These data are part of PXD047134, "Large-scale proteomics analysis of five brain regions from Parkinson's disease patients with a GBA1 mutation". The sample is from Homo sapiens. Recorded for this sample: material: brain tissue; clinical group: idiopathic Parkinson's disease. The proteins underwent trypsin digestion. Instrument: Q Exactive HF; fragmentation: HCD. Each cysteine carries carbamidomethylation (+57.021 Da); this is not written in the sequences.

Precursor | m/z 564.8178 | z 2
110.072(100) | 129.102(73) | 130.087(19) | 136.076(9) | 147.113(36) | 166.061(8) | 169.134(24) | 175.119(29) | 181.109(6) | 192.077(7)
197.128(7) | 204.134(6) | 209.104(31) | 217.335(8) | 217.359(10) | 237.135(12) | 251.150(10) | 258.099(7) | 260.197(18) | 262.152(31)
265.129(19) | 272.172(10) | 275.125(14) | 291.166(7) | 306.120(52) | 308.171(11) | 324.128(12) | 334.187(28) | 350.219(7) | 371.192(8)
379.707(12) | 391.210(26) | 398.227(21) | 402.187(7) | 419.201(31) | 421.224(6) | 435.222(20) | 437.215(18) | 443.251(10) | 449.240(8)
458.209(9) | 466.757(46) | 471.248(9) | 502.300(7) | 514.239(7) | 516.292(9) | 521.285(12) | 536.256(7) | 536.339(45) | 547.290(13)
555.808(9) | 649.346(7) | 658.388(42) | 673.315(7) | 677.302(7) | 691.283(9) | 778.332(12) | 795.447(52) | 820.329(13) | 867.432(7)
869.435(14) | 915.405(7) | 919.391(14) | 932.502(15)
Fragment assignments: 147.113 is y1; 260.197 is y2; 502.300 is y4; 658.388 is y6; 795.447 is y7; 398.227 is y7(2+); 932.502 is y8; 466.757 is y8(2+); 516.292 is y9(2+); 197.128 is b2; 334.187 is b3; 471.248 is b4; 371.192 is b7(2+); 869.435 is b8; 435.222 is b8(2+); 129.102 is y1-H2O; 130.087 is y1-NH3; 169.134 is a2; 443.251 is a4; 555.808 is precursor-H2O(2+); 237.135 is int(VH); 275.125 is int(HH); 110.072 is immonium H
Peptide call: PVHHGVNQLK
How sure: 99%
Modifications: none; Calculated monoisotopic mass: 1127.6200 Da; Precursor error: +0.9 ppm; Bonds covered: 8 of 9; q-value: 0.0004; Stretches of unproven order: G5-V6